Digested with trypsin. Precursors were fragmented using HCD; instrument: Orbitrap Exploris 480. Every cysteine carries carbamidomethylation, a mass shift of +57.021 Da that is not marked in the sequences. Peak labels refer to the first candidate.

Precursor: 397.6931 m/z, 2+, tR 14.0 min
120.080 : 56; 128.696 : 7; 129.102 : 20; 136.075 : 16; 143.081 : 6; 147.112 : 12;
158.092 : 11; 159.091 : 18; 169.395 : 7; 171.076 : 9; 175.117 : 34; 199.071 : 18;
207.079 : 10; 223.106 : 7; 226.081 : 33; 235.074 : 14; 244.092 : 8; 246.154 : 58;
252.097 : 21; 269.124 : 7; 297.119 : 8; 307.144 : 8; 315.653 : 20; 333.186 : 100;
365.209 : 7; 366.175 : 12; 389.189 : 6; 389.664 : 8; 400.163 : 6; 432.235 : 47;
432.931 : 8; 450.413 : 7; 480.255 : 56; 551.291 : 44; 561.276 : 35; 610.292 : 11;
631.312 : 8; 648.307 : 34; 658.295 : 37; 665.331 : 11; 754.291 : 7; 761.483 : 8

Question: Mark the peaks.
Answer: {"y(1) +R": 175.117, "y(2) +A": 246.154, "y(3) +S": 333.186, "y(4) +F": 480.255, "y(5) +A": 551.291, "y(6) +N": 665.331, "b(2) +EN": 244.092, "y(1)-NH3": 158.092, "y(6)-NH3": 648.307, "b(2)-H2O": 226.081, "b(3)-H2O": 297.119, "imm(F)": 120.080}

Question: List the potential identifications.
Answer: ENAFSAR
Confidence: firm

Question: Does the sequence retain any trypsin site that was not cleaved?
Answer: None present.

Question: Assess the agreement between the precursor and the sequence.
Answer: The calculated m/z comes out at 397.6932, for an error of -0.3 ppm.